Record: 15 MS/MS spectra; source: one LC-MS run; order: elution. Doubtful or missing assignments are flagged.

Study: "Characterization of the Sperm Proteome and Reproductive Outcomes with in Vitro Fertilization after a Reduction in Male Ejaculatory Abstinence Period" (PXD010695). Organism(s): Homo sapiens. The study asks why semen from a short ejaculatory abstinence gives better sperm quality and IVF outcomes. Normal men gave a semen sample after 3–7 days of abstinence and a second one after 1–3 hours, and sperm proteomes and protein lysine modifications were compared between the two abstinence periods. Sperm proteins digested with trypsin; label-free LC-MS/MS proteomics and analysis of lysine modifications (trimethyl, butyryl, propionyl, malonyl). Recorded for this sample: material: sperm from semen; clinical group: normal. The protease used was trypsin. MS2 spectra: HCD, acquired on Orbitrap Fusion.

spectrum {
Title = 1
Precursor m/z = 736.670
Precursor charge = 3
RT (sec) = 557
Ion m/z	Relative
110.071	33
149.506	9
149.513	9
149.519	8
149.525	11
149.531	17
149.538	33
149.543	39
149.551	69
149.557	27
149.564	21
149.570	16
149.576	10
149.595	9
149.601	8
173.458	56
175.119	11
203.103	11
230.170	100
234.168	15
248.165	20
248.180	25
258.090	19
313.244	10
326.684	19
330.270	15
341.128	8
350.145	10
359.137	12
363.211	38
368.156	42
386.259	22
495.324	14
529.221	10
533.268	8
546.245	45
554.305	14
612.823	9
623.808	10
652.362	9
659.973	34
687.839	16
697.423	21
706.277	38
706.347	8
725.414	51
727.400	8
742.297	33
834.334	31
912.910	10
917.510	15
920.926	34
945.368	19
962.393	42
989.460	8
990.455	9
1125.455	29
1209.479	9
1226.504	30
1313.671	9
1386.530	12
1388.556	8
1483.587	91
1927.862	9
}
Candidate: TEHK(tmt)PC(cam)TYQQC(cam)PC(cam)NR
Conf.: 0.99
Explained intensity: 60%
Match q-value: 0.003
Annotation:
230.170  tag ion
1483.587  y11
725.414  b4
546.245  y4
962.393  y7
368.156  b3
363.211  b4^2+
706.277  y5
659.973  y13^3+
920.926  y12^2+
742.297  y11^2+
110.071  imm. H
834.334  y6
1226.504  y9
1125.455  y8
697.423  a4
258.090  internal PC(cam)
945.368  y7-NH3
687.839  b9^2+
495.324  internal HK(tmt)
359.137  internal PC(cam)T
1386.530  y10
175.119  y1
203.103  a2
623.808  b8^2+
350.145  b3-H2O
529.221  y4-NH3
1209.479  y9-NH3
989.460  y13^2+
533.268  b7-H2O^2+
341.128  internal PC(cam)T-H2O

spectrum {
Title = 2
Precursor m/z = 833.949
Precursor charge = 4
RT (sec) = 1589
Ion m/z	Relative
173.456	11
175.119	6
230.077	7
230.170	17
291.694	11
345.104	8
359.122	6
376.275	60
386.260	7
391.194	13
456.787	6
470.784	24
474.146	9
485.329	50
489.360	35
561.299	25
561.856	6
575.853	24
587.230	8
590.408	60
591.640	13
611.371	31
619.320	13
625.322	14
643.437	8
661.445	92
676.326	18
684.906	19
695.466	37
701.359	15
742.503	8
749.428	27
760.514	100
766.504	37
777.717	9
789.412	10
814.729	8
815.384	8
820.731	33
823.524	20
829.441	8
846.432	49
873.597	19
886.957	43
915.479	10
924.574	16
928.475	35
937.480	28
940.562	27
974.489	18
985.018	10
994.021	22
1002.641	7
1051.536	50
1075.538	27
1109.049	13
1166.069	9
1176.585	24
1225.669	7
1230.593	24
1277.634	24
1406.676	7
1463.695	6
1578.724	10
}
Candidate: (tmt)-K(tmt)ESHPLAFEC(cam)DTLDN(deam)NEIVATIK(tmt)
Conf.: 0.85
Runners-up: (tmt)-K(tmt)ESHPLAFEC(cam)DTLDNN(deam)EIVATIK(tmt) - 0.10
Explained intensity: 65%
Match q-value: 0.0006
Annotation under the best match:
760.514  y5
661.445  y4
590.408  y3
376.275  y1
1051.536  b14^2+
886.957  b11^2+
489.360  y2
928.475  b12-H2O^2+
820.731  b17^3+
611.371  b7^2+
937.480  b12^2+
749.428  b9^2+
940.562  b4
575.853  b6^2+
470.784  b4^2+
1230.593  b17^2+
994.021  b13^2+
684.906  b8^2+
873.597  y6
230.170  tag ion
701.359  b14^3+
625.322  b12^3+
1109.049  b15^2+
591.640  b11^3+
985.018  b13-H2O^2+
777.717  b16^3+
474.146  internal DN(deam)NE
1166.069  b16^2+
643.437  y4-H2O
829.441  b10^2+
742.503  y5-H2O
345.104  internal DN(deam)N
1002.641  y7
230.077  internal N(deam)N
359.122  internal N(deam)NE

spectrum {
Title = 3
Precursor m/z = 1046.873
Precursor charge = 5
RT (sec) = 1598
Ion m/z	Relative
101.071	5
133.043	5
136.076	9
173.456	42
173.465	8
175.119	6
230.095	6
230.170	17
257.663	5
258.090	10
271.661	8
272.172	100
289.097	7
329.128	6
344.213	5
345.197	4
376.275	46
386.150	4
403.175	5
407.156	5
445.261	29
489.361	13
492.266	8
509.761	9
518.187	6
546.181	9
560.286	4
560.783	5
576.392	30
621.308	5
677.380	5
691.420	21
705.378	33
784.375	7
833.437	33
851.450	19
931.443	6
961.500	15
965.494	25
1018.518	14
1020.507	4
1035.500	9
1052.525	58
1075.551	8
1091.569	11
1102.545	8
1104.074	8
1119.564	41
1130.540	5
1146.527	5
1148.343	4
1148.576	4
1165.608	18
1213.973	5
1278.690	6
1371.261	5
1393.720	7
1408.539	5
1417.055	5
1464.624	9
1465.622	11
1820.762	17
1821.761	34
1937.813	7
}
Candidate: (tmt)-NTPYQQGTPC(cam)AGC(cam)PDDC(cam)DK(tmt)GLC(cam)TN(deam)SC(cam)QYQDLLSNC(cam)DSLK(tmt) via the M+1 peak
Conf.: 0.40
Runners-up: (tmt)-NTPYQQGTPC(cam)AGC(cam)PDDC(cam)DK(tmt)GLC(cam)TNSC(cam)QYQDLLSNC(cam)DSLK(tmt) via the M+2 peak - 0.30; (tmt)-NTPYQQGTPC(cam)AGC(cam)PDDC(cam)DK(tmt)GLC(cam)TNSC(cam)Q(deam)YQDLLSNC(cam)DSLK(tmt) via the M+1 peak - 0.10; (tmt)-NTPYQQGTPC(cam)AGC(cam)PDDC(cam)DK(tmt)GLC(cam)TNSC(cam)QYQ(deam)DLLSNC(cam)DSLK(tmt) via the M+1 peak - 0.10
Annotation under the best match:
1052.525  y7
376.275  y1
1119.564  b8
705.378  b4
833.437  b5
576.392  y3
445.261  b2
965.494  y6
691.420  y4
851.450  y5
1165.608  y8
230.170  tag ion
961.500  b6
1018.518  b7
489.361  y2
1091.569  a8
258.090  internal PC(cam)
546.181  internal PC(cam)AGC(cam)
136.076  imm. Y
1035.500  y7-NH3
1102.545  b8-NH3
289.097  internal C(cam)Q
1393.720  y10
329.128  internal PC(cam)A
230.095  internal PC(cam)-CO
1278.690  y9
677.380  a4
101.071  imm. Q
133.043  imm. C(cam)
407.156  internal YQD
344.213  b1
1148.576  y8-NH3
386.150  internal PC(cam)AG

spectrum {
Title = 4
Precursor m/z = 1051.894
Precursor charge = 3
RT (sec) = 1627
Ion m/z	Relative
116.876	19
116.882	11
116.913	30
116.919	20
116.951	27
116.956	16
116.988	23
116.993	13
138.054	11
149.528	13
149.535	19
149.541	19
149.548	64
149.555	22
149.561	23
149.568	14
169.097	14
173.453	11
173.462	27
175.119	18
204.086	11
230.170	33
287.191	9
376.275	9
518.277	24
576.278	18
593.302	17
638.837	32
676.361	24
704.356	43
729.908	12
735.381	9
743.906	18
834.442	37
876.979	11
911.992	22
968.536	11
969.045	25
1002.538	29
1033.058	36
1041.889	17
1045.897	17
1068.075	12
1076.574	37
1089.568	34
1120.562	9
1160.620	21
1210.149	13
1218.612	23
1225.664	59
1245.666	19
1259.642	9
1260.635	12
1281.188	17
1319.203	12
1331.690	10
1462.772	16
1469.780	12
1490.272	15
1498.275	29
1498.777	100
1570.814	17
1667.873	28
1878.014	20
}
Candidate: (tmt)-GGSSWPGYVRPLPPAAIESPAVAAPAYSR
Conf.: 0.99
Explained intensity: 56%
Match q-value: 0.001
Annotation:
1225.664  y24^2+
704.356  b5
834.442  y8
1076.574  b19^2+
1033.058  b18^2+
1089.568  y11
230.170  tag ion
638.837  b10^2+
1002.538  y10
1667.873  y17
969.045  b17^2+ 13C
676.361  a5
518.277  b4
1218.612  y12
911.992  b16^2+
1160.620  b21^2+
1878.014  y19
1245.666  b23^2+
175.119  y1
576.278  y5-NH3
743.906  b12^2+
593.302  y5
1045.897  p-H2O^3+
1281.188  b24^2+
1570.814  y16
1490.272  b28^2+
169.097  internal PA
1210.149  b22^2+
1469.780  b12-NH3
1260.635  b10-NH3 13C
968.536  b17^2+
1331.690  y13
1120.562  b9
287.191  b1
1259.642  b10-NH3
735.381  y7

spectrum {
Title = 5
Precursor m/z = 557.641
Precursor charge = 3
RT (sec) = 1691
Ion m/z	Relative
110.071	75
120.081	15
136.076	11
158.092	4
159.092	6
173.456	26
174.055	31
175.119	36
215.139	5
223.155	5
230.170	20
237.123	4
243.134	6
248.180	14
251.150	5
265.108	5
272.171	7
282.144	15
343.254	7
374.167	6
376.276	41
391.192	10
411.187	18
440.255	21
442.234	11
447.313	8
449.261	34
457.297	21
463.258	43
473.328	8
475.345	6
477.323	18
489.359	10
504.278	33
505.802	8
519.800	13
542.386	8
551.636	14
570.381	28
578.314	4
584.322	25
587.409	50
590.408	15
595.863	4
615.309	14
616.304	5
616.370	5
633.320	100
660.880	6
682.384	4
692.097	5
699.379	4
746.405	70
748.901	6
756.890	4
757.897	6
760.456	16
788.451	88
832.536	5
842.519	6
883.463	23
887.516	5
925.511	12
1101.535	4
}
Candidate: (tmt)-INLW(diox)HLEITDR
Conf.: 0.90
Explained intensity: 63%
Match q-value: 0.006
Annotation:
633.320  y5
788.451  b4
110.071  imm. H
746.405  y6
463.258  b5^2+
175.119  y1
504.278  y4
570.381  b3
584.322  b7^2+
883.463  y7
457.297  b2
230.170  tag ion
760.456  a4
615.309  y5-H2O
551.636  p-H2O^3+
519.800  b6^2+
925.511  b5
442.234  y7^2+
391.192  y3
542.386  a3
343.254  b1
374.167  y3-NH3
748.901  b10^2+
159.092  imm. W
243.134  internal LE
215.139  internal IT
223.155  internal HL-CO
251.150  internal HL
682.384  b9-H2O^2+
158.092  y1-NH3
1101.535  y8

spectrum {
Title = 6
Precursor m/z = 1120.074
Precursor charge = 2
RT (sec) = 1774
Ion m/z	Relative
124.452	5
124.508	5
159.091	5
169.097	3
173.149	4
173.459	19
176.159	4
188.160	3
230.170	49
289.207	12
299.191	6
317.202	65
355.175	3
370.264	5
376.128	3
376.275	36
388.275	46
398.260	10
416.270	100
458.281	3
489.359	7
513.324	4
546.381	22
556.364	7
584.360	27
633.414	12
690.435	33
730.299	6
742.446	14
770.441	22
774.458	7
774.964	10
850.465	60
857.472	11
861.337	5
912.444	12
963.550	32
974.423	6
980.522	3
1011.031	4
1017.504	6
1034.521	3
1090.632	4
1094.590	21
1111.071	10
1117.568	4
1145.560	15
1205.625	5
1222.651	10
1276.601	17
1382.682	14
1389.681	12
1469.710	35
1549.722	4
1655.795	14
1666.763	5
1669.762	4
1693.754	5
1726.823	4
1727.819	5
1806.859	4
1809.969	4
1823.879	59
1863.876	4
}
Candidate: (tmt)-SVPAWSC(cam)QMIC(cam)GSGLK(tmt)
Conf.: 0.99
Explained intensity: 88%
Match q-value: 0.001
Annotation:
416.270  b2
317.202  b1
850.465  y6
1823.879  y14
230.170  tag ion
388.275  a2
376.275  y1
1469.710  y11
690.435  y5
963.550  y7
584.360  b4
770.441  b5
546.381  y3
1094.590  y8
1276.601  b9
1145.560  b8
742.446  a5
1382.682  y10
1655.795  y12
289.207  a1
633.414  y4
912.444  y14^2+
1389.681  b10
857.472  b6
1222.651  y9
1111.071  p-H2O^2+
398.260  b2-H2O
556.364  a4
489.359  y2
1017.504  b7
730.299  internal PAWSC(cam)Q
159.091  imm. W
1205.625  y9-NH3
1727.819  y13 13C
1117.568  a8
513.324  b3
1863.876  b15
1726.823  y13
1806.859  y14-NH3
1549.722  b11
169.097  internal PA
376.128  internal SC(cam)Q
355.175  internal PAW

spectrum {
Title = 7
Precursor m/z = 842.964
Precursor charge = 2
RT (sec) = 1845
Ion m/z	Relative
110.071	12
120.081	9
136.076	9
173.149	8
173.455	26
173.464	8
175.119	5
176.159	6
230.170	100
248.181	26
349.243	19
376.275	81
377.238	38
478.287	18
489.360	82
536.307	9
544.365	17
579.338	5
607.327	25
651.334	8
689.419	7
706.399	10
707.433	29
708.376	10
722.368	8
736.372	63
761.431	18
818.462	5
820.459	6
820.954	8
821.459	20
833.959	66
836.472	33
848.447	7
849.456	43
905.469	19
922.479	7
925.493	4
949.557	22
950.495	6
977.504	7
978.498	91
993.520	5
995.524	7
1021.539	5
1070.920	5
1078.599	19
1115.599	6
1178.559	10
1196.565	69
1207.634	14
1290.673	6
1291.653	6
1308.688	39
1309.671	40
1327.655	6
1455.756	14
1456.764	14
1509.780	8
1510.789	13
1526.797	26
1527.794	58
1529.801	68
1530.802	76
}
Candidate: (tmt)-FTEEIEW(diox)LK(tmt)
Conf.: 0.90
Explained intensity: 61%
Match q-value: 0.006
Annotation:
230.170  tag ion
978.498  b6
489.360  y2
376.275  y1
1196.565  b7
833.959  p-H2O^2+
736.372  b4
849.456  b5
1308.688  y8
377.238  b1
836.472  y4
707.433  y3
607.327  b3
949.557  y5
821.459  a5
1078.599  y6
349.243  a1
478.287  b2
1207.634  y7
708.376  a4
1178.559  b7-H2O
120.081  imm. F
689.419  y3-H2O
1291.653  b8-H2O
1290.673  y8-H2O
818.462  y4-H2O
579.338  a3

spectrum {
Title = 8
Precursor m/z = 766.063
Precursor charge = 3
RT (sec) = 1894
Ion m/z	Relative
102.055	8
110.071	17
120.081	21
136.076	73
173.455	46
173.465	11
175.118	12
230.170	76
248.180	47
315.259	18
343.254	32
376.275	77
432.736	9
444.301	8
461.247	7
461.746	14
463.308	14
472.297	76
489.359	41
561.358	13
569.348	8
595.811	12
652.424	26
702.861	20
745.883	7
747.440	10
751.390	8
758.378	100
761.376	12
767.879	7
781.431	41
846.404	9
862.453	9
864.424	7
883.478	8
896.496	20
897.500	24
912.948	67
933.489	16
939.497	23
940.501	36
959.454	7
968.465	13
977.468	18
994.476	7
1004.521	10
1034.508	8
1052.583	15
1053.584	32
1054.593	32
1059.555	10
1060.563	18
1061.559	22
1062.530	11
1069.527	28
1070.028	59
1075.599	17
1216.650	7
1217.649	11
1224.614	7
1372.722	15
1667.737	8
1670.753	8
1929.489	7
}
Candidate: no confident match

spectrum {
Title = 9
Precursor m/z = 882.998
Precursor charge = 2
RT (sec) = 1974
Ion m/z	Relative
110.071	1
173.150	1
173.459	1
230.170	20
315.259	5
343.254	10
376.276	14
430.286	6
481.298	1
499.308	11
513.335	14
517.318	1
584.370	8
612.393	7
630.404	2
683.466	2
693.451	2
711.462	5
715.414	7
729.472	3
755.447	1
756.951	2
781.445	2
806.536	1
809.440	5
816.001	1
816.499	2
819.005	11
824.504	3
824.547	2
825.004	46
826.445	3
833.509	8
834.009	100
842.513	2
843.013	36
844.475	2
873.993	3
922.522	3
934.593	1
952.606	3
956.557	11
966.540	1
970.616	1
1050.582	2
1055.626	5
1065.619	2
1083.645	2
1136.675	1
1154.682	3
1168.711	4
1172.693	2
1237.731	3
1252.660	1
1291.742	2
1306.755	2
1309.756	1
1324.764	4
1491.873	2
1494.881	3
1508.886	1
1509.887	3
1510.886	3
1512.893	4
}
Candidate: (tmt)-LSS(ph)LVIQMAHK(tmt)
Conf.: 0.98
Explained intensity: 62%
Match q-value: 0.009
Annotation:
834.009  p-H3PO4^2+
230.170  tag ion
376.276  y1
513.335  y2
499.308  b3-H3PO4
956.557  y6
343.254  b1
584.370  y3
715.414  y4
612.393  b4-H3PO4
430.286  b2
711.462  b5-H3PO4
315.259  a1
809.440  b5
1055.626  y7
1168.711  y8
1324.764  y10-H3PO4
873.993  p-H2O^2+
1154.682  b9-H3PO4
922.522  b6
1237.731  y9-H3PO4
952.606  b7-H3PO4
826.445  y5-NH3
781.445  a5
1083.645  b8-H3PO4
824.547  b6-H3PO4
1291.742  b10-H3PO4
1050.582  b7
110.071  imm. H
1252.660  b9

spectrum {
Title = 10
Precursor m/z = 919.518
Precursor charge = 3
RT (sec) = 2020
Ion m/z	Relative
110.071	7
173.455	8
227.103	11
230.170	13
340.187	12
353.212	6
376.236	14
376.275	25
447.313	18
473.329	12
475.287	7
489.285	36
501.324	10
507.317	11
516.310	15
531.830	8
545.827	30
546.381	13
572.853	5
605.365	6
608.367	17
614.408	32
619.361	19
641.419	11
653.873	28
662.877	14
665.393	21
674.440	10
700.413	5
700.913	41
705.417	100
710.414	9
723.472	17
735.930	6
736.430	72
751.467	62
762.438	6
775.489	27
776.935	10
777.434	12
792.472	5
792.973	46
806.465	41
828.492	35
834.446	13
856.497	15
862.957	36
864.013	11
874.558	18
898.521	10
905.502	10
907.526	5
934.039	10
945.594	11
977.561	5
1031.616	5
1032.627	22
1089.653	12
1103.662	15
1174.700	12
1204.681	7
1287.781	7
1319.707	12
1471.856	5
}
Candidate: (tmt)-GITLHPELFSIDN(deam)GLLTPTMK(tmt)
Conf.: 0.99
Explained intensity: 57%
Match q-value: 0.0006
Annotation:
705.417  y4
751.467  b5
806.465  y5
489.285  b7^2+
862.957  b14^2+
614.408  b4
545.827  b8^2+
653.873  b10-H2O^2+
376.275  y1
1032.627  y7
619.361  b9^2+
723.472  a5
608.367  y3
376.236  b5^2+
662.877  b10^2+
230.170  tag ion
834.446  b13^2+
1089.653  y8
340.187  internal PEL
777.434  b12^2+ 13C
473.329  a3
1319.707  y10
507.317  y2
227.103  internal PE
501.324  b3
776.935  b12^2+
710.414  b11-H2O^2+
1204.681  y9
110.071  imm. H
353.212  y4^2+
977.561  b7

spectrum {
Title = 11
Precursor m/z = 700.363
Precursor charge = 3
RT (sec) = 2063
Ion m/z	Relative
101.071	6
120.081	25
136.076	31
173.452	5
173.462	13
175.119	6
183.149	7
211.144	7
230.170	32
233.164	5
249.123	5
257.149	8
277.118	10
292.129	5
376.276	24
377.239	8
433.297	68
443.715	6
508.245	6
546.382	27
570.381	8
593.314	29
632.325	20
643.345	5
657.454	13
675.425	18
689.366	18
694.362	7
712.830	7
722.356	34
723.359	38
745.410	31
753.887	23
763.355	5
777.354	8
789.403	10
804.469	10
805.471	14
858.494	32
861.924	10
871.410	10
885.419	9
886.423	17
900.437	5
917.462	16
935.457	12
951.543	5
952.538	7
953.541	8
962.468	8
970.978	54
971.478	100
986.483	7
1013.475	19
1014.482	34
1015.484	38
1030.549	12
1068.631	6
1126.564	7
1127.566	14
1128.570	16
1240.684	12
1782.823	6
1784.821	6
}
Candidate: (tmt)-FTDEYQLFEELGK(tmt) with a sodium ion in place of a proton (+21.982 Da) (unlocalised)
Conf.: 0.90
Annotation:
433.297  y2
722.356  b4
230.170  tag ion
136.076  imm. Y
593.314  b3
546.382  y3
120.081  imm. F
376.276  y1
753.887  y10^2+
1013.475  b6
675.425  y4
689.366  y9^2+
861.924  y12^2+
885.419  b5
377.239  b1
694.362  p-H2O^3+
1126.564  b7
101.071  imm. Q

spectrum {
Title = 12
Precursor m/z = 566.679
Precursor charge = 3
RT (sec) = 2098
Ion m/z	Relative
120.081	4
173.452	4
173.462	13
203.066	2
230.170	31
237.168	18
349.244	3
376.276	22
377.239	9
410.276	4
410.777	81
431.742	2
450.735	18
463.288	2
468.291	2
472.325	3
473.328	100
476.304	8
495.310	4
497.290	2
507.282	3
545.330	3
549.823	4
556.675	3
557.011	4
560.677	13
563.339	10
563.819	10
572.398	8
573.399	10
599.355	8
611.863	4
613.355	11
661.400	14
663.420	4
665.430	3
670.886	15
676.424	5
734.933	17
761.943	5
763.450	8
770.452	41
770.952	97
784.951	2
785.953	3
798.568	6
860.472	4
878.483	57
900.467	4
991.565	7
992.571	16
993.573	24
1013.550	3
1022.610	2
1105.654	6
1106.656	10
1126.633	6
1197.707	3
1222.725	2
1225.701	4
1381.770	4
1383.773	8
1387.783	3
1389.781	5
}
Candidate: (tmt)-FVSISDLLVPK(tmt) + a sodium ion in place of a proton (+21.982 Da) (site open)
Conf.: 0.90
Annotation:
473.328  y2
230.170  tag ion
376.276  y1
237.168  y2^2+
661.400  y10^2+
560.677  p-H2O^3+
563.339  b3
377.239  b1
572.398  y3
476.304  b2
763.450  b5
798.568  y5
1126.633  b8
676.424  b4
611.863  y9^2+
1225.701  b9
900.467  b6
120.081  imm. F
1013.550  b7
545.330  b3-H2O
349.244  a1
1197.707  a9
1222.725  y9
468.291  y6^2+
1022.610  y7

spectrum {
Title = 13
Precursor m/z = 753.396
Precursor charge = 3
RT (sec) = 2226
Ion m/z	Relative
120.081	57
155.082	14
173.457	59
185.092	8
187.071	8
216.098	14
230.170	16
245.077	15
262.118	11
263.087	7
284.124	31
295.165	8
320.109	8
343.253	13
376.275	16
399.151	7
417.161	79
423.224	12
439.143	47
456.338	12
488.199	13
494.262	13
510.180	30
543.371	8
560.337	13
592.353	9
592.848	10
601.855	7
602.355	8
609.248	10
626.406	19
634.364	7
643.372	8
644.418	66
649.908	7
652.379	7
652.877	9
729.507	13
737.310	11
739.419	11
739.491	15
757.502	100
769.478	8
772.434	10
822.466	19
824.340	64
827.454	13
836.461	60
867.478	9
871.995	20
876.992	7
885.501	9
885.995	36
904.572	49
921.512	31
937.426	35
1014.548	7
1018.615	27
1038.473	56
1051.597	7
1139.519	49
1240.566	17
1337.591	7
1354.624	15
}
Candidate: not identified

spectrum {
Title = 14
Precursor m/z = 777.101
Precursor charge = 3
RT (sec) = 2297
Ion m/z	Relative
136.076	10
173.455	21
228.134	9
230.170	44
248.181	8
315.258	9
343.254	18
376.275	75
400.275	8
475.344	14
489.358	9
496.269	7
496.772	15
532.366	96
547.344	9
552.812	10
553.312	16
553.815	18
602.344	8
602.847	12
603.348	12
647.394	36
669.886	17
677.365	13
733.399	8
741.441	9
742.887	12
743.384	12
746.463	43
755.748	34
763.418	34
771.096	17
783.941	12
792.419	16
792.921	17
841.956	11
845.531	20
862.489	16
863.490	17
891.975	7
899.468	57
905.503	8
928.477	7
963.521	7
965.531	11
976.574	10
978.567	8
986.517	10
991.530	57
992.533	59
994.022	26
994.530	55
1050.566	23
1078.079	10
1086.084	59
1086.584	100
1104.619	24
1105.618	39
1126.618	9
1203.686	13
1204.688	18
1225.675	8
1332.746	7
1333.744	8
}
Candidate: no peptide assigned

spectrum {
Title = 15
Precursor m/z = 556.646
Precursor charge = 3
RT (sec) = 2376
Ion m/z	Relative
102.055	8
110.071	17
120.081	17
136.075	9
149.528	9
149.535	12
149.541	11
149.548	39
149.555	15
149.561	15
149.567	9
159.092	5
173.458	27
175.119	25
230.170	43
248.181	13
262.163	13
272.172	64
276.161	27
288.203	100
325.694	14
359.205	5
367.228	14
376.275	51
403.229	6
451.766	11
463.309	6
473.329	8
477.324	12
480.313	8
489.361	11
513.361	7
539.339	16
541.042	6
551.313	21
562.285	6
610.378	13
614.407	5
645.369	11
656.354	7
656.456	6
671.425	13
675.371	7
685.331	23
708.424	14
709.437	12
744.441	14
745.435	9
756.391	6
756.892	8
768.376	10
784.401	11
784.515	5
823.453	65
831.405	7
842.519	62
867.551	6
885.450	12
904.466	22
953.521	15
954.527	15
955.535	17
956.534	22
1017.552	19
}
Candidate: (tmt)-SPHVLC(cam)VTQQLR via the M+1 peak
Conf.: 0.90
Explained intensity: 28%
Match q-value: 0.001
Annotation:
288.203  y2
230.170  tag ion
276.161  b3^2+
175.119  y1
904.466  y7
551.313  b3
1017.552  y8
110.071  imm. H
325.694  b4^2+
744.441  y6
645.369  y5